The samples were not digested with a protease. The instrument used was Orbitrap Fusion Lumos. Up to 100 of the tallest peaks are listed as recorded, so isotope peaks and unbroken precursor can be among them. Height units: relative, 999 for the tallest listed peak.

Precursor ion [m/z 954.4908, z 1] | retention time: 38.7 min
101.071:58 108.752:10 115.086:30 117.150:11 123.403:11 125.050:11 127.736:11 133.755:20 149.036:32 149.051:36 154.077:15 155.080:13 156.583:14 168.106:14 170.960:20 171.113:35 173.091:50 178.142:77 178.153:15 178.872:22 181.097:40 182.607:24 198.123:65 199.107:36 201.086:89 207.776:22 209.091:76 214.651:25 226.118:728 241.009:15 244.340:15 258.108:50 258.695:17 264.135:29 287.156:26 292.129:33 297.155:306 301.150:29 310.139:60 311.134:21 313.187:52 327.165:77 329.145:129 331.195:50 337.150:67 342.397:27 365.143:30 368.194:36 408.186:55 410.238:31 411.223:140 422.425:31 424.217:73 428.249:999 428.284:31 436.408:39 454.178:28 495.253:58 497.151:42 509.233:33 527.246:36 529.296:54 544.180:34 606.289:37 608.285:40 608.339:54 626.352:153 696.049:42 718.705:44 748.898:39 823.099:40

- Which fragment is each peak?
  101.071 [imm Q], 173.091 [a2+], 201.086 [b2+], 297.155 [internal PQA], 301.150 [a3+], 313.187 [y3-H2O+], 327.165 [internal QPT], 329.145 [b3+], 331.195 [y3+], 408.186 [b4-H2O+], 410.238 [y4-H2O+], 411.223 [y4-NH3+], 424.217 [internal QPTP], 428.249 [y4+], 495.253 [internal PTPQA], 509.233 [b5-H2O+], 527.246 [b5+], 529.296 [y5+], 606.289 [b6-H2O+], 608.339 [y6-H2O+], 626.352 [y6+]

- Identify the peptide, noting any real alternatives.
  * AEQPTPQAL, 0.99